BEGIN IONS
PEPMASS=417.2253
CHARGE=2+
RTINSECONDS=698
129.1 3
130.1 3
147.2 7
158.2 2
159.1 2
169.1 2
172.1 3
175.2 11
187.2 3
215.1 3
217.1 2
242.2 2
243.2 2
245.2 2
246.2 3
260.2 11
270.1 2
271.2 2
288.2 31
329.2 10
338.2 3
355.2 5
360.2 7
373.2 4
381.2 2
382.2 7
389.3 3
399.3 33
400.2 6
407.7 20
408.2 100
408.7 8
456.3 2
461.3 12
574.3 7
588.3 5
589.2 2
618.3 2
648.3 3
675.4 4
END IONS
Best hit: TGTLTANR
Confidence in the match: 0.99
Other possibilities: none in contention
Molecular formula: C33H60N12O13; Theoretical neutral mass: 832.4403 Da; Error: -5.1 ppm; Cleavages seen: 5 of 7; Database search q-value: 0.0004; Precursor neutral mass: 832.436 Da; Stretches of unproven order: T1-G2, A6-N7
Identified fragments:
* 175.2 = y1
* 360.2 = y3
* 461.3 = y4
* 574.3 = y5
* 675.4 = y6
* 338.2 = y6++
* 159.1 = b2
* 260.2 = b3
* 373.2 = b4
* 158.2 = y1-NH3
* 271.2 = y2-H2O
* 329.2 = y6-H2O++
* 242.2 = b3-H2O
* 355.2 = b4-H2O
* 456.3 = b5-H2O
* 408.2 = precursor-H2O++

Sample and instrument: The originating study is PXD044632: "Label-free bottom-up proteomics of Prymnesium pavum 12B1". Sample species: Prymnesium parvum. Recorded for this sample: strain: 12B1; material: lyophilized cell pellet; extract: tryptic peptides (urea/SDS lysate). Proteins were cut into peptides with trypsin. Tandem mass spectra were obtained on Orbitrap Fusion by means of CID fragmentation. Fragment masses are of low resolution, good to about 0.5 m/z.